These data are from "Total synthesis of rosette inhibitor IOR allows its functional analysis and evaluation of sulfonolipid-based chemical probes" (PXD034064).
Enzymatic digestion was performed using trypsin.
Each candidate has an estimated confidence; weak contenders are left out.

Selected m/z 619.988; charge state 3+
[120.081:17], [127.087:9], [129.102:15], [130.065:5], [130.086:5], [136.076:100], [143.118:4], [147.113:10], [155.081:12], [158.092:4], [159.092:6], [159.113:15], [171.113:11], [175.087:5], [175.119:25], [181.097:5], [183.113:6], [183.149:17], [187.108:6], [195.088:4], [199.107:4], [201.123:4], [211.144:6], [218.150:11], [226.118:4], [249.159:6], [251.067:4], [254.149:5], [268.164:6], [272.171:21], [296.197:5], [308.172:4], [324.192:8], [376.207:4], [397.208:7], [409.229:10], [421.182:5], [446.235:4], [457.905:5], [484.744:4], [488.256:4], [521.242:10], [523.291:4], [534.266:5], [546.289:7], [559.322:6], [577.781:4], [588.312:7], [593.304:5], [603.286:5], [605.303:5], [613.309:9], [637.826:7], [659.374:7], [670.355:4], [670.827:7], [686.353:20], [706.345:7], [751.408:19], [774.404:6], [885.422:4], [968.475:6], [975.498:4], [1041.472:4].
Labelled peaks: 136.076 -> imm Y, 686.353 -> y13^2, 751.408 -> y7, 129.102 -> y1-H2O, 218.150 -> y2, 147.113 -> y1, 324.192 -> b3, 397.208 -> internal PGLE, 637.826 -> y12^2, 268.164 -> internal PGL, 183.113 -> a2, 421.182 -> internal PGHE, 130.086 -> y1-NH3, 605.303 -> internal PGHEIA, 296.197 -> a3, 534.266 -> internal PGHEI, 975.498 -> y9, 376.207 -> y7^2, 488.256 -> y9^2, 201.123 -> y2-NH3
Best hit: [Gln->pyro-Glu]-QVIYPGLESHPGHEIAK
Assignment confidence: 0.90
Not ruled out: none close
Modified residues: cyclisation to pyroglutamate on the N-terminus | Explained intensity: 43% | Bond coverage: 7 of 16 | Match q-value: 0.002 | Protein: cystathionine gamma-lyase (PTSG_08968, F2ULU1) | Order taken from the database: Q1-I3, G6-E8, S9-H10, P11-I15